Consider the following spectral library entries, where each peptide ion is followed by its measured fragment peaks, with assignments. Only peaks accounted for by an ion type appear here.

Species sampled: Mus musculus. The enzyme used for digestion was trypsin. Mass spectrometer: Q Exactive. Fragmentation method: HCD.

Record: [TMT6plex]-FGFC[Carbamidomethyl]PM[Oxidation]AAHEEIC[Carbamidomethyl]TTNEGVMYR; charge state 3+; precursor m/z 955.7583
110.071 100 imm H
112.087 2 imm R-17
120.080 4 imm F
133.043 10 imm C(cam)
136.075 3 imm Y
158.092 3 y1-17
175.118 17 y1
181.108 7 int AH-28
209.102 7 int AH
230.169 14 whole tag
239.113 6 int HE-28
245.094 10 int PM[Oxidation]
249.097 4 int HE-18
259.091 2 int EE
267.107 12 int HE
280.139 2 int AAH
288.136 2 int GVM
301.113 2 int NEG
316.131 4 int PM[Oxidation]A
321.154 5 y2-17
338.145 4 int AHE
338.181 4 y2
349.242 5 a1
377.237 6 b1
378.139 7 int HEE-18
387.168 2 int PM[Oxidation]AA
396.150 6 int HEE
434.259 6 b2
452.194 3 y3-17
467.188 2 int AHEE
469.221 5 y3
509.234 2 int HEEI
553.332 6 a3
581.326 15 b3
625.311 16 y5
632.791 5 b9^2+
697.313 6 b10^2+
713.361 9 a4
741.356 38 b4
754.353 3 y6
761.834 6 b11^2+
818.375 1 b12^2+
851.369 2 y7-17
868.395 5 y7
869.876 2 y14^2+
921.445 8 b6-64
969.443 7 y8
985.445 3 b6
992.482 14 b7-64
1028.484 2 a7
1056.481 5 b7
1063.520 20 b8-64
1070.490 10 y9
1099.524 1 a8
1127.518 8 b8
1213.497 2 y10-17
1230.520 19 y10
1343.604 11 y11
1454.634 2 y12-18
1472.645 12 y12
1583.675 2 y13-18
1601.688 11 y13
1738.745 4 y14
Posterior probability: 0.99

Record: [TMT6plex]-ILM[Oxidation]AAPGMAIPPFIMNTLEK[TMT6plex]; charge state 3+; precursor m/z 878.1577
104.053 20 imm M
120.081 59 imm F
226.118 7 int APG
230.170 100 whole tag
286.122 21 int PGM
315.259 18 a1
342.180 34 int PPF
343.254 36 b1
357.158 15 int APGM
358.212 13 int PFI
376.275 72 y1
455.264 24 int IPPF
456.337 34 b2
487.306 7 y2-18
505.317 36 y2
539.374 8 b3-64
586.306 8 int PPFIM
603.370 13 b3
610.412 13 b4-64
618.401 25 y3
674.410 25 b4
681.448 26 b5-64
709.898 38 y10^2+
717.451 6 a5
719.449 22 y4
745.447 48 b5
816.467 5 y5-17
833.492 27 y5
899.520 16 b7
964.532 23 y6
966.559 7 b8-64
1030.551 12 b8
1037.600 12 b9-64
1077.617 10 y7
1101.598 20 b9
1214.676 6 b10
1321.740 8 y9
1418.787 24 y10
Posterior probability: 0.95

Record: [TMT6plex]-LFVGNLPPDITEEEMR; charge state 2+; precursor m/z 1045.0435
102.055 2 imm E
104.053 3 imm M
112.087 4 imm R-17
120.081 6 imm F
158.092 9 y1-17
172.072 2 int GN
175.119 31 y1
213.087 5 int PD
219.149 2 int FV-28
230.170 100 whole tag
231.097 4 int TE
241.082 3 int EE-18
247.143 2 int FV
259.092 4 int EE
289.132 5 y2-17
306.159 32 y2
310.139 16 int PPD
315.259 38 a1
326.170 4 int PDI
343.254 72 b1
423.223 8 int LPPD
435.201 12 y3
462.327 14 a2
490.322 61 b2
524.270 4 int PPDIT
561.395 9 a3
564.243 14 y4
589.390 21 b3
608.779 2 y10^2+
609.281 2 y10^2+ isotope
646.411 17 b4
653.311 3 int PPDITE
693.286 3 y5
732.459 16 a5
760.454 60 b5
794.332 5 y6
845.543 15 a6
873.537 28 b6
889.401 2 y7-18
907.417 42 y7
1005.419 2 y8-17
1022.444 5 y8
1119.496 6 y9
1182.669 3 b9
1183.671 4 b9 isotope
1198.541 2 y10-18
1199.529 5 y10-17
1216.549 33 y10
1217.552 39 y10 isotope
1329.633 5 y11
1330.635 6 y11 isotope
1443.676 2 y12
1500.697 11 y13
1501.699 19 y13 isotope
1599.765 4 y14
1746.833 4 y15
Posterior probability: 0.99

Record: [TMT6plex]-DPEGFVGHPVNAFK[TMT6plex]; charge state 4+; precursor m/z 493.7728
102.055 13 imm E
110.071 43 imm H
120.081 100 imm F
167.092 10 int GH-28
169.133 11 int PV-28
177.102 6 int GF-28
186.087 1 int NA
195.087 11 int GH
197.128 6 int PV
205.097 2 int GF
219.148 2 int FV-28
230.170 21 whole tag
235.118 3 int HP
247.144 2 int FV
262.175 2 y2^2+
284.123 1 int PEG
294.155 9 int VGH
311.171 10 int PVN
345.196 34 b1
376.275 52 y1
382.208 4 int PVNA
391.207 1 int VGHP
442.249 18 b2
452.775 2 y6^2+
523.343 20 y2
525.763 1 b8-18^2+
534.768 6 b8^2+
543.296 4 y13^3+
571.291 10 b3
583.292 1 b9^2+
594.380 6 y3
600.317 2 a4
610.302 2 b4-18
628.312 21 b4
632.827 2 b10^2+
689.850 3 b11^2+
691.393 1 y4-17
708.422 8 y4
747.385 4 a5
757.370 2 b5-18
775.380 8 b5
807.491 2 y5
874.449 4 b6
887.517 3 y6-17
904.543 14 y6
913.458 1 b7-18
931.470 11 b7
1040.533 2 a8
1068.528 3 b8
Posterior probability: 0.99

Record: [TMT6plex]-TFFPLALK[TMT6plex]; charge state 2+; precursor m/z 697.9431
120.081 17 imm F
183.149 8 int PL-28
211.144 7 int PL
230.170 100 whole tag
282.180 12 int PLA
303.222 17 a1
331.217 43 b1
376.275 53 y1
395.265 3 int PLAL
429.249 2 int FPLA
450.290 16 a2
460.275 7 b2-18
478.285 44 b2
489.359 20 y2
543.371 3 y3-17
560.396 22 y3
597.358 25 a3
625.353 38 b3
673.479 7 y4
688.938 3 p-18^2+
722.405 4 b4
770.532 54 y5
807.493 5 a5
835.489 13 b5
878.533 3 a6
906.526 12 b6
917.600 11 y6
991.620 2 a7
1019.612 6 b7
1064.667 8 y7
Posterior probability: 0.99

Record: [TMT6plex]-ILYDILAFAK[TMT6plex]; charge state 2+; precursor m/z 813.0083
120.081 8 imm F
136.075 5 imm Y
185.128 1 int LA
201.123 2 int DI-28
227.175 1 int IL
229.118 2 int DI
230.170 100 whole tag
249.159 2 int LY-28
277.154 1 int LY
279.097 1 int YD
298.212 1 int ILA
315.259 34 a1
332.196 1 int LAF
342.202 2 int DIL
343.253 52 b1
376.275 30 y1
392.181 10 int LYD
413.238 2 int DILA
428.342 5 a2
447.312 24 y2
456.337 30 b2
505.264 4 int LYDI
591.406 4 a3
594.380 24 y3
619.400 10 b3
665.417 24 y4
734.427 68 b4
778.500 17 y5
803.999 2 p-18^2+
819.516 4 a5
847.511 24 b5
891.585 15 y6
932.601 2 a6
960.594 19 b6
1006.611 8 y7
1031.631 17 b7
1150.705 2 a8
1169.674 9 y8
1178.700 5 b8
1249.737 3 b9
1282.758 10 y9
Posterior probability: 0.99